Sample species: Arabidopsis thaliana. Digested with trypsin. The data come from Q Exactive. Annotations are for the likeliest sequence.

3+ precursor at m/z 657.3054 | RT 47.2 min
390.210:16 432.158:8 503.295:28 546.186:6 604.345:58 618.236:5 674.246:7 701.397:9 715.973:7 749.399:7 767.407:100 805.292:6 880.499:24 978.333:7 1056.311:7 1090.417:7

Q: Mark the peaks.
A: 390.210 = y3 +TNR, 503.295 = y4 +L, 604.345 = y5 +T, 767.407 = y6 +Y, 880.499 = y7 +I, 546.186 = b4, 674.246 = b5 +Q, 805.292 = b6 +M, 1090.417 = b9 +GDI, 749.399 = y6-H2O, 432.158 = internal QMGD

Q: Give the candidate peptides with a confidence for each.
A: DEDWQMGDIIYTLTNR
Estimated confidence: confident, 99%

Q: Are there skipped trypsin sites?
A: Missed sites: 0.